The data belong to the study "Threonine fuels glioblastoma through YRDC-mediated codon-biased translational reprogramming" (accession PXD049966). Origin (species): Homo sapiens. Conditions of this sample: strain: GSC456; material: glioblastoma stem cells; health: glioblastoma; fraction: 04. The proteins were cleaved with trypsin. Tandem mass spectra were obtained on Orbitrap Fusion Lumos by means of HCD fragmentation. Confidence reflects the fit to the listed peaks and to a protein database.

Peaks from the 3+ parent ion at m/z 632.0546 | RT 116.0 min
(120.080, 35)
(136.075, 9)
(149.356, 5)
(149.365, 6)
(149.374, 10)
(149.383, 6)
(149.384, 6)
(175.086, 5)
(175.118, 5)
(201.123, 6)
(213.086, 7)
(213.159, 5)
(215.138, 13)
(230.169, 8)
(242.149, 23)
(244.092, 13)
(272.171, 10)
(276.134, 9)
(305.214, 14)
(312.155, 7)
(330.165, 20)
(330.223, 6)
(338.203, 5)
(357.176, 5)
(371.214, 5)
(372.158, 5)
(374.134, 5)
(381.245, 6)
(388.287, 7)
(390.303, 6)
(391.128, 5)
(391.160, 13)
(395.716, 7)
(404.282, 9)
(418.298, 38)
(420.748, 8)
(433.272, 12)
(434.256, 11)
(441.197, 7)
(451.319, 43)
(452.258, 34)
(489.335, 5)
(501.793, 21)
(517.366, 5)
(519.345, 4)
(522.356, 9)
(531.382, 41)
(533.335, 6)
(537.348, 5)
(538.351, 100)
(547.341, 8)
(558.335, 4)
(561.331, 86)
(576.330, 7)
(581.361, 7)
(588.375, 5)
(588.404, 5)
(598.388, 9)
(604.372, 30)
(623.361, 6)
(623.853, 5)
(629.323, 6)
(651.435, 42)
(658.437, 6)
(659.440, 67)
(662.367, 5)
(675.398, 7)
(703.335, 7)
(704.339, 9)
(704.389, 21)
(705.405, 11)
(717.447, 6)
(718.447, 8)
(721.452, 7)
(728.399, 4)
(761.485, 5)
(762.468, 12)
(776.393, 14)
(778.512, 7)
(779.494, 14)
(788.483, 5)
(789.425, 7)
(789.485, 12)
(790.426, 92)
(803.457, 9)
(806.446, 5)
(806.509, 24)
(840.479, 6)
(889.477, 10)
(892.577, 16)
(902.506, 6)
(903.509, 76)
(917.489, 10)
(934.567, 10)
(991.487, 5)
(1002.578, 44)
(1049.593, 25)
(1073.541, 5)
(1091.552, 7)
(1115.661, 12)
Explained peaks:
y(1): 451.319
y(2): 538.351
y(3): 651.435
y(4): 779.494
y(5): 892.577
b(1): 434.256
b(2): 547.341
b(4): 675.398
b(5): 790.426
b(6): 903.509
b(7): 1002.578
b(8): 1115.661
y(4)-H2O: 761.485
y(4)-NH3: 762.468
y(4)-H2O 2+: 381.245
a(2): 519.345
IGA internal: 242.149
GAD internal: 244.092
IGAD internal: 357.176
intact tag: 305.214
Sequences that fit:
1. [+304.2071]-EIGADLVLQISK[+304.2071] (0.99)
PTMs: a TMTpro tag on the N-terminus and a TMTpro tag on K12; Mass error: -0.7 ppm; Share of listed intensity explained: 37%; Bonds covered: 10 of 11; Species: Homo sapiens; Residues whose order the peaks leave open: G3-A4